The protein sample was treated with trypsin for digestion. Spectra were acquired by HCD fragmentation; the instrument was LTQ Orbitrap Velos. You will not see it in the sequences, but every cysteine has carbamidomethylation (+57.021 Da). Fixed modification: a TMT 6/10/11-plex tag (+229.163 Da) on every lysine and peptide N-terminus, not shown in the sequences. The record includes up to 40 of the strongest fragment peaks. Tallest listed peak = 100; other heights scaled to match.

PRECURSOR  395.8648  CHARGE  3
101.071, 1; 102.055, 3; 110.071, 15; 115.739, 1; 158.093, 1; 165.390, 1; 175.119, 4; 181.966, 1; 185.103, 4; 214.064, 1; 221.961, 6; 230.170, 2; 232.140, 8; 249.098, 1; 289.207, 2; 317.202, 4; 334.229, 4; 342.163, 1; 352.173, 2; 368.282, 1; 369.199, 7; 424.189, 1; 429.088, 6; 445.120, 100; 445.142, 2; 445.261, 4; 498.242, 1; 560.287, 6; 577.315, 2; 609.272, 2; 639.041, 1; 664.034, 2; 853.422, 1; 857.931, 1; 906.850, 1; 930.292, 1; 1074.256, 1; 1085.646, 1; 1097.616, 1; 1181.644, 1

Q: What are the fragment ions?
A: y(1) +R = 175.119, y(2) +G = 232.140, y(3) +H = 369.199, y(3)²⁺ = 185.103, y(4) +E = 498.242, b(1) +S = 317.202, b(2) +Q = 445.261, b(3) +D = 560.287, y(1)-NH3 = 158.093, y(3)-NH3 = 352.173, y(5)-NH3 = 609.272, a(1) = 289.207, imm Q = 101.071, imm E = 102.055, imm H = 110.071, intact tag = 230.170

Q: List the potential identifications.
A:
1. SQDQEHGR, probability 0.99